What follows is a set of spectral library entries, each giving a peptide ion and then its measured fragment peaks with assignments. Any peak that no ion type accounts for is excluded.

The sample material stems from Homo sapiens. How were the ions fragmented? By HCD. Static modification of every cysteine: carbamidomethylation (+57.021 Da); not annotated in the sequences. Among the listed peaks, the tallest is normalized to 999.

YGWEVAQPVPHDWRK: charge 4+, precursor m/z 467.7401
110.072=171 = immonium H / 129.103=96 = y(1)-H2O / 136.077=245 = immonium Y / 159.093=454 = immonium W / 169.135=715 = internal PV-CO / 197.130=228 = internal PV
200.104=214 = internal AQ / 235.121=597 = internal PH / 244.110=309 = internal GW / 253.094=107 = internal HD / 316.130=132 = internal WE / 350.148=242 = internal PHD
371.196=223 = y(5)^2+ / 373.153=140 = internal GWE / 407.174=236 = b(3) / 410.717=112 = y(6)-H2O^2+ / 419.722=763 = y(6)^2+ / 489.296=999 = y(3)
517.783=110 = y(8)^2+ / 518.207=107 = b(4)-H2O / 536.218=447 = b(4) / 573.302=97 = y(9)-NH3^2+ / 604.326=452 = y(4) / 607.294=113 = a(5)
635.287=284 = b(5) / 706.321=104 = b(6) / 741.382=180 = y(5) / 838.437=841 = y(6)
Conf.: very high, 99%

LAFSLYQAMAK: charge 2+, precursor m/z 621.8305
86.097=999 = immonium L/I / 120.081=456 = immonium F / 129.102=175 = y(1)-H2O / 130.086=109 = y(1)-NH3 / 136.076=69 = immonium Y / 147.113=251 = y(1)
157.133=226 = a(2) / 185.128=205 = b(2) / 201.124=45 = y(2)-NH3 / 207.113=53 = internal FS-CO / 235.107=85 = internal FS / 420.227=46 = y(4)
548.283=55 = y(5) / 711.350=152 = y(6) / 824.433=132 = y(7) / 911.463=206 = y(8) / 1058.536=144 = y(9) / 1129.572=26 = y(10)
Conf.: very high, 99%

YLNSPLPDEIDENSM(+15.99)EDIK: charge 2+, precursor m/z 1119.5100
136.076=375 = immonium Y / 147.113=80 = y(1) / 183.150=150 = internal PL-CO / 202.082=182 = internal NS / 211.144=131 = internal PL / 249.160=371 = a(2)
260.199=180 = y(2) / 277.155=337 = b(2) / 299.136=87 = internal NSP / 342.129=117 = internal PDE / 375.223=81 = y(3) / 391.198=267 = b(3)
412.219=141 = internal LNSP / 460.218=101 = b(4)-H2O / 478.229=262 = b(4) / 557.274=77 = b(5)-H2O / 558.257=137 = b(5)-NH3 / 575.283=163 = b(5)
670.353=123 = b(6)-H2O / 671.340=279 = b(6)-NH3 / 688.366=259 = b(6) / 738.332=79 = y(6) / 743.831=105 = y(13)-CH4SO^2+ / 775.830=477 = y(13)^2+
852.375=116 = y(7) / 880.896=243 = y(15)^2+ / 924.419=136 = y(16)^2+ / 981.420=188 = y(8) / 1096.439=247 = y(9) / 1110.997=82 = precursor-NH3^2+
1209.526=101 = y(10) / 1338.584=93 = y(11) / 1486.656=387 = y(13)-CH4SO / 1550.655=999 = y(13) / 1696.790=98 = y(15)-CH4SO / 1760.795=273 = y(15)
Conf.: very high, 99%

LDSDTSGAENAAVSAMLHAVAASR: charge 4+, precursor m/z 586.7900
143.119=183 = internal AV-CO / 158.093=78 = y(1)-NH3 / 171.114=84 = internal AV / 175.120=89 = y(1) / 186.088=82 = internal NA / 201.124=279 = a(2)
229.120=472 = b(2) / 290.119=93 = internal SAM / 333.189=142 = y(3) / 356.200=188 = y(7)^2+ / 404.228=437 = y(4) / 431.180=97 = b(4)
478.264=75 = y(9)^2+ / 503.299=506 = y(5) / 513.781=98 = y(10)^2+ / 514.220=90 = b(5)-H2O / 532.231=143 = b(5) / 557.298=641 = y(11)^2+
574.334=767 = y(6) / 606.833=603 = y(12)^2+ / 642.351=364 = y(13)^2+ / 711.395=999 = y(7) / 747.319=94 = b(8) / 824.479=402 = y(8)
876.367=229 = b(9) / 955.526=78 = y(9) / 990.411=261 = b(10) / 1061.443=174 = b(11) / 1113.590=213 = y(11) / 1132.482=147 = b(12)
Conf.: very high, 99%

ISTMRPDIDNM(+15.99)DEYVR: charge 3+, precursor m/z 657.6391
173.130=889 = a(2) / 175.120=642 = y(1) / 201.125=722 = b(2) / 213.088=111 = internal PD / 274.189=320 = y(2) / 284.162=164 = b(3)-H2O
437.253=570 = y(3) / 548.291=216 = y(4)-H2O / 566.297=734 = y(4) / 589.319=247 = b(5) / 681.323=999 = y(5) / 801.399=248 = b(7)
828.361=251 = y(6) / 835.383=78 = y(13)^2+ / 853.902=192 = y(14)-CH4SO^2+ / 877.390=87 = y(14)-NH3^2+ / 885.899=683 = y(14)^2+ / 897.415=83 = y(15)-CH4SO^2+
920.910=187 = y(15)-NH3^2+ / 929.411=565 = y(15)^2+ / 942.408=348 = y(7) / 1029.507=266 = b(9) / 1057.437=197 = y(8)
Conf.: very high, 99%

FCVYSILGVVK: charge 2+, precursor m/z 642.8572
120.081=999 = immonium F / 129.102=118 = y(1)-H2O / 136.076=168 = immonium Y / 147.113=116 = y(1) / 232.111=148 = internal CV-CO / 246.181=104 = y(2)
260.106=93 = internal CV / 280.111=139 = a(2) / 308.106=442 = b(2) / 402.272=161 = y(4) / 407.176=113 = b(3) / 515.355=103 = y(5)
628.446=47 = y(6) / 715.473=204 = y(7) / 878.535=476 = y(8) / 977.602=300 = y(9)
Conf.: very high, 99%